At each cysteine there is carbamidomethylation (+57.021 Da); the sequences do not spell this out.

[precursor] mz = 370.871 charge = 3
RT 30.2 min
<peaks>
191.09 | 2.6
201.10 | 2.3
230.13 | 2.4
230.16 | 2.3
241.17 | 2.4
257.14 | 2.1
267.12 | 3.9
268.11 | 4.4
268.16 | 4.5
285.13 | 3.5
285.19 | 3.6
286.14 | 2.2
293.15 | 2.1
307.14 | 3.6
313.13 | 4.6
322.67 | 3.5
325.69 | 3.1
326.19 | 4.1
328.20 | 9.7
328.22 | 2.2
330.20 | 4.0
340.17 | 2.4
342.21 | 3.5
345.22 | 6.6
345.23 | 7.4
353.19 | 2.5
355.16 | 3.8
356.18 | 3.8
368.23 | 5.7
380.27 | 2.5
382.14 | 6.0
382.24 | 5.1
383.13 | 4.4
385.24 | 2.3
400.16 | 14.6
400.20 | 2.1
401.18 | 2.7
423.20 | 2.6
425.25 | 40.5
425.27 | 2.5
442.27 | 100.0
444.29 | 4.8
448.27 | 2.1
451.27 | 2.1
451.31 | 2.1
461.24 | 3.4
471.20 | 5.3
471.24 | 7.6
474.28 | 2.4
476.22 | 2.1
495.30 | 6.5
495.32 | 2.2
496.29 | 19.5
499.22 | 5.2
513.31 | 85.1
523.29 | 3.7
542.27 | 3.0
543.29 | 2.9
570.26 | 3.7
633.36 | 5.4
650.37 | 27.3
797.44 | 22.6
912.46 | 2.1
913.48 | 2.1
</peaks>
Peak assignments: 345.23 is y3+ +GLR, 442.27 is y4+ +P, 513.31 is y5+ +A, 650.37 is y6+ +H, 325.69 is y6++, 797.44 is y7+ +F, 912.46 is y8+ +D, 461.24 is b4+, 328.20 is y3-NH3+, 425.25 is y4-NH3+, 496.29 is y5-NH3+, 633.36 is y6-NH3+, 400.16 is int(DFH), 471.20 is int(DFHA)
Candidates, best first:
1) VVDFHAPGLR	high
Elemental formula: C51H79N15O13
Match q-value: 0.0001
Protein: Sulfotransferase family protein (CCNA_01156, A0A0H3C5R1)
Taxon: Caulobacter vibrioides
Observed mass: 1109.591 Da
Order taken from the database: G8-R10

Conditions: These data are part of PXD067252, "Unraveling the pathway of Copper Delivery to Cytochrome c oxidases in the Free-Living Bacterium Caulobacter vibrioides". The sample under study is from Caulobacter vibrioides NA1000. Sample conditions: strain: NA1000; material: whole cells. Peptides were generated by digestion with trypsin. Data acquired on timsTOF Pro.